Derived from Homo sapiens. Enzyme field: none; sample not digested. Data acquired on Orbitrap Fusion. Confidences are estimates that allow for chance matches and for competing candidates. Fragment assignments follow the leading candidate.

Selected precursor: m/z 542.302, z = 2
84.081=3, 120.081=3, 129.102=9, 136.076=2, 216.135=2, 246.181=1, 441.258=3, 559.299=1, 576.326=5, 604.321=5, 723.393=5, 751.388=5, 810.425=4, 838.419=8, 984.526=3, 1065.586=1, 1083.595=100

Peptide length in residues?
Its length is 9 residues.

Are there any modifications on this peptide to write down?
None to report.

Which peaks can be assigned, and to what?
y_2 = 246.181; b_4 = 441.258; b_5 = 604.321; b_6 = 751.388; b_7 = 838.419; a_5 = 576.326; a_6 = 723.393; a_7 = 810.425; prec = 1083.595; K-NH3 immonium = 84.081; F immonium = 120.081; Y immonium = 136.076

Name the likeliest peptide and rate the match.
RAVNYFSKV 0.99

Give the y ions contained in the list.
y2.

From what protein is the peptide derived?
Clathrin heavy chain 1 (CLTC, Q00610), residues 1434 to 1442.

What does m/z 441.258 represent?
m/z 441.258 represents b_4, namely the first 4 residues (RAVN), charge 1+.